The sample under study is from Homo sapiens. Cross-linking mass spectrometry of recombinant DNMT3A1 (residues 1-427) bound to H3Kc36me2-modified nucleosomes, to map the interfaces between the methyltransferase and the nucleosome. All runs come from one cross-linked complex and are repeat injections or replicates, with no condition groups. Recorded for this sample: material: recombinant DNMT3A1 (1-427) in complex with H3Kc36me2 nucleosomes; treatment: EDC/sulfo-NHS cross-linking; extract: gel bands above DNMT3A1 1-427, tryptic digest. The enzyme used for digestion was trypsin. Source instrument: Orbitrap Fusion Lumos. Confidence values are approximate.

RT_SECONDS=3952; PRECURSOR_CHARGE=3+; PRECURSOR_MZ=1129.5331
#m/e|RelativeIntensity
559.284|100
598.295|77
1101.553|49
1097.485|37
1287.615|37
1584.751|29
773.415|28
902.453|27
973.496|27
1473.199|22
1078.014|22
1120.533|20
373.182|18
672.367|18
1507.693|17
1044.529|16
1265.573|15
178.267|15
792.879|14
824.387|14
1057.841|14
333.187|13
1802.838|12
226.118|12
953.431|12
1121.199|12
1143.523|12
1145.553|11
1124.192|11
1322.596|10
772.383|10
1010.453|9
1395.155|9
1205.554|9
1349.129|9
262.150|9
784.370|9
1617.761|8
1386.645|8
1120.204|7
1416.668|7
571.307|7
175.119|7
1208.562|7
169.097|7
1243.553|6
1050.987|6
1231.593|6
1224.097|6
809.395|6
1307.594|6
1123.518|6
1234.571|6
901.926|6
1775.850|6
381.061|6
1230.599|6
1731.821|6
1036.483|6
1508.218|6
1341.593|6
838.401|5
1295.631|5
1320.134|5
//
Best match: unknown